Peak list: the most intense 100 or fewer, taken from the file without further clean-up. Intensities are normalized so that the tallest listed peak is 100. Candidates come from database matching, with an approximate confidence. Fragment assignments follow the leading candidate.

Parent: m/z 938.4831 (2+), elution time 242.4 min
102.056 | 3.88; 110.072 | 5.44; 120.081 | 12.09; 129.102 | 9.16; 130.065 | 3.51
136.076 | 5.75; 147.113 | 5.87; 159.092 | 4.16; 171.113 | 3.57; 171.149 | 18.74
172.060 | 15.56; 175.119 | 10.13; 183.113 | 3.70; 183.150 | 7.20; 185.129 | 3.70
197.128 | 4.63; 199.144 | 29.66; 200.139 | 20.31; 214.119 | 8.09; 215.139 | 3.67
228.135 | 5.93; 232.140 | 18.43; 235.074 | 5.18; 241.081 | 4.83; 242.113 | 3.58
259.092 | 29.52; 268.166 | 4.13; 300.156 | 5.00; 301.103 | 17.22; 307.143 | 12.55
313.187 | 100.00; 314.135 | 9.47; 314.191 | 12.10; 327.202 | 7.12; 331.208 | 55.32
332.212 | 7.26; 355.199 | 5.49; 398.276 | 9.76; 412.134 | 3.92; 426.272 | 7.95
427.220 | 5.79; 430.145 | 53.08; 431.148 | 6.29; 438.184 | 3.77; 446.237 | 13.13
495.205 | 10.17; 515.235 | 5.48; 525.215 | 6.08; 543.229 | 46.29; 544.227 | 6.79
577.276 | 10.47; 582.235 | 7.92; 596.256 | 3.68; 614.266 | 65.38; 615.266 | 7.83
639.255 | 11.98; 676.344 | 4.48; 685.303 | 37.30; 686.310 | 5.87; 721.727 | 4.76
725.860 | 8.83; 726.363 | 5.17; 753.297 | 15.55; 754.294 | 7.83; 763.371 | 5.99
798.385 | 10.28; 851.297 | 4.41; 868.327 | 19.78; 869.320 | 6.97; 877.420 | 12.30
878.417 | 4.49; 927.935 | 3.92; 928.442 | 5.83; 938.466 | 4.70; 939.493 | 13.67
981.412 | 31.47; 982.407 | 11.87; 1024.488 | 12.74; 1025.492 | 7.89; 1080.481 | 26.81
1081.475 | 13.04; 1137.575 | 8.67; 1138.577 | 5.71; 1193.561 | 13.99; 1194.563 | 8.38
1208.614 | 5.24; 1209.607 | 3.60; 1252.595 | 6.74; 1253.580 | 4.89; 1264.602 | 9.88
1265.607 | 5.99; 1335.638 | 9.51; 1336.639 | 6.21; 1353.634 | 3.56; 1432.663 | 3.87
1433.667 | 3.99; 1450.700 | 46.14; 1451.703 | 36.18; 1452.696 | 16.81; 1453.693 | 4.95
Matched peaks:
  175.119 y1 +R
  232.140 y2 +G
  331.208 y3 +V
  446.237 y4 +N[+0.9840]
  577.276 y5 +M
  676.344 y6 +V
  763.371 y7 +S
  877.420 y8 +N
  1024.488 y9 +F
  1137.575 y10 +L
  1252.595 y11 +D
  1353.634 y12 +T
  1450.700 y13 +P
  725.860 y13++
  199.144 b2 +VV
  313.187 b3 +N
  426.272 b4 +L
  1335.638 y12-H2O
  1433.667 y13-NH3
  171.149 a2
  398.276 a4
  314.135 int. PTD
  327.202 int. VNL
  427.220 int. LPTD
  120.081 imm(F)
  314.191 b3 M+1
  332.212 y3 M+1
  726.363 y13++ M+1
  878.417 y8 M+1
  1025.492 y9 M+1
  1138.577 y10 M+1
  1336.639 y12-H2O M+1
  1451.703 y13 M+1
  1452.696 y13 M+2
  1453.693 y13 M+3
Peptide call: VVNLPTDLFNSVMN[+0.9840]VGR
Confidence: 0.99
Lower-ranked matches: none
Elemental formula: C82H134N22O26S | Calculated mass: 1874.9560 Da | Bond coverage: 15 of 16

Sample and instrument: This sample is of Homo sapiens origin. Conditions of this sample: material: ejaculated spermatozoa. The sample was digested using trypsin. Note that fragmentation was by HCD.